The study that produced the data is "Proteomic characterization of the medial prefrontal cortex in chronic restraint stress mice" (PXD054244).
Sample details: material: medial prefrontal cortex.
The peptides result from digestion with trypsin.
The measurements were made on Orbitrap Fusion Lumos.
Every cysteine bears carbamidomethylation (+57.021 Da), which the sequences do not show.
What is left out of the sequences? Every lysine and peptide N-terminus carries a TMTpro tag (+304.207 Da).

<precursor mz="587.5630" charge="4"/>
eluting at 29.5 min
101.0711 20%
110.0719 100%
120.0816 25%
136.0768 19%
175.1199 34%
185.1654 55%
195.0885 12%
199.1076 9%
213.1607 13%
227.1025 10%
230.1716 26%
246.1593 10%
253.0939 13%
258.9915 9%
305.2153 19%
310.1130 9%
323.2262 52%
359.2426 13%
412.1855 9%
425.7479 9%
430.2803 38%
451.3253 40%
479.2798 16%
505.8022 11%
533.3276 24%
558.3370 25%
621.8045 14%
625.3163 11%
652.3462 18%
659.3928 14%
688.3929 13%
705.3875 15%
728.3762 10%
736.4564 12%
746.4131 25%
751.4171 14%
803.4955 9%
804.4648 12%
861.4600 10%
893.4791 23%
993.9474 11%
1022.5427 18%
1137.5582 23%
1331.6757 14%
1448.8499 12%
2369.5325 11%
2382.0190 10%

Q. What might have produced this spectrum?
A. LVSSPEVGHDEFSTQALAR
Estimated confidence: secure, 99%

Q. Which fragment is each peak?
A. 101.0711: imm Q | 110.0719: imm H | 120.0816: imm F | 175.1199: y1 | 246.1593: y2 | 305.2153: intact tag | 359.2426: y3 | 430.2803: y4 | 558.3370: y5 | 659.3928: y6 | 746.4131: y7 | 893.4791: y8 | 1022.5427: y9 | 1137.5582: y10

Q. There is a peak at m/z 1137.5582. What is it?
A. m/z 1137.5582 represents y10, namely the last 10 residues (DEFSTQALAR), charge 1+.

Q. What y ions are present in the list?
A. y1, y2, y3, y4, y5, y6, y7, y8, y9 and y10.

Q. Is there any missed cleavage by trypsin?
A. Zero.

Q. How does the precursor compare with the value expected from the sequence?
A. A theoretical m/z of 587.5608 puts the error at +3.8 ppm.